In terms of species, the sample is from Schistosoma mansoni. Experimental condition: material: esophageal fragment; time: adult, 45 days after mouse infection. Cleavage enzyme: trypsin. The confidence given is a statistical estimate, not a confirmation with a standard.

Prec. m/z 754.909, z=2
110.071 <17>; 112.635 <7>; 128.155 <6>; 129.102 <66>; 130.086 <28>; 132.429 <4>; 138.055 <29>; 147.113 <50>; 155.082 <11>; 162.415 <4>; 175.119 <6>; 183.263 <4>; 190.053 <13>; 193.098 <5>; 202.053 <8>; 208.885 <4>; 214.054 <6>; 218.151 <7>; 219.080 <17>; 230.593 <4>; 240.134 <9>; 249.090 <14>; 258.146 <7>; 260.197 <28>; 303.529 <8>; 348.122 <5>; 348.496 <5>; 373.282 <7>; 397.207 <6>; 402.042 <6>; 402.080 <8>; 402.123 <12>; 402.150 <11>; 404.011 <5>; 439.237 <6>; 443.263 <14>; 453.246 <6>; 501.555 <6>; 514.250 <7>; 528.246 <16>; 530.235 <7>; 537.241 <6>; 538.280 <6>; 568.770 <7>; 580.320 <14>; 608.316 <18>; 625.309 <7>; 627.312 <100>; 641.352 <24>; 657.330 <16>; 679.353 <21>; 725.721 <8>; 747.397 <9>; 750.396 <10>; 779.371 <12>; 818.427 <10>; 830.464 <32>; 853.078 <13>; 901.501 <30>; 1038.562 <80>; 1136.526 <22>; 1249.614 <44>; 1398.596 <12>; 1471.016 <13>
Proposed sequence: KENVHAAQEELLK
Probability correct: 99%
Modified residues: none
Chemical formula: C65H109N19O22
Matched intensity: 50%
Cleavages seen: 8 of 12
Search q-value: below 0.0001
Source protein: Fructose-bisphosphate aldolase (P53442)
Taxon: Schistosoma mansoni
Measured neutral mass: 1507.803 Da
Fragment matches: 110.071 -> imm. H, 129.102 -> y1-H2O, 130.086 -> y1-NH3, 147.113 -> y1, 240.134 -> b2-H2O, 258.146 -> b2, 260.197 -> y2, 373.282 -> y3, 453.246 -> b4-H2O, 568.770 -> b10^2, 580.320 -> a5, 608.316 -> b5, 625.309 -> b11^2, 679.353 -> b6, 750.396 -> b7, 830.464 -> y7, 901.501 -> y8, 1038.562 -> y9, 1136.526 -> b10, 1249.614 -> b11